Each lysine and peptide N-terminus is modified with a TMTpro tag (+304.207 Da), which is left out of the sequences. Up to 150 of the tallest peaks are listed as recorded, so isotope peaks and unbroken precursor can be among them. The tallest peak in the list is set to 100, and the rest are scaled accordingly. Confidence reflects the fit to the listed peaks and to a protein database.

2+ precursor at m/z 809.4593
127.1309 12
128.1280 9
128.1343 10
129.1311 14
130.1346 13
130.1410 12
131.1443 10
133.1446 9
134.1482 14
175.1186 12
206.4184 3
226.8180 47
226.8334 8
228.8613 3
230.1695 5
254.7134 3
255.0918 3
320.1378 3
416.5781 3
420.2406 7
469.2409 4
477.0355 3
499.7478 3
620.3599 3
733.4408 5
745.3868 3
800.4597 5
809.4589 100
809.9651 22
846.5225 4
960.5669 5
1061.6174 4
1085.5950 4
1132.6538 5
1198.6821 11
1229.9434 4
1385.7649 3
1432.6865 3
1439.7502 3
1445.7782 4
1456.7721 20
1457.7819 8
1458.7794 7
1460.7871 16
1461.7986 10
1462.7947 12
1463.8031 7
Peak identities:
reporter 127.1309
reporter 128.1280
reporter 128.1343
reporter 129.1311
reporter 130.1346
reporter 130.1410
reporter 131.1443
reporter 133.1446
reporter 134.1482
y1 175.1186
b1 420.2406
y4-NH3 469.2409
b3 620.3599
b4 733.4408
precursor-H2O++ 800.4597
precursor++ 809.4589
precursor++ iso1 809.9651
b5 846.5225
b6 960.5669
b7 1061.6174
y10 1085.5950
b8 1132.6538
y11 1198.6821
Interpretation: DLSLINTAPVDR - confident
Mods: only the fixed ones
Precursor mass error: -1.1 ppm
Bonds covered: 9 of 11
Source protein: Transcription-repair-coupling factor (mfd, Q6MGN1)
Protein positions: 806-817
Residues whose order the peaks leave open: P9-D11

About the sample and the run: The sample under study is from Bdellovibrio bacteriovorus HD100. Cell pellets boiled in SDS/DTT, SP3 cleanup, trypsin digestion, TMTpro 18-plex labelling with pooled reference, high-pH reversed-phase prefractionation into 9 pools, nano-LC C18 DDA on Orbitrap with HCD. Experimental condition: strain: HD100 and K-12 MG1655; material: cell pellet; genotype: wild type; medium: Ca/HEPES buffer. Peptides were produced with trypsin as the protease. These spectra were measured on Orbitrap Fusion Lumos.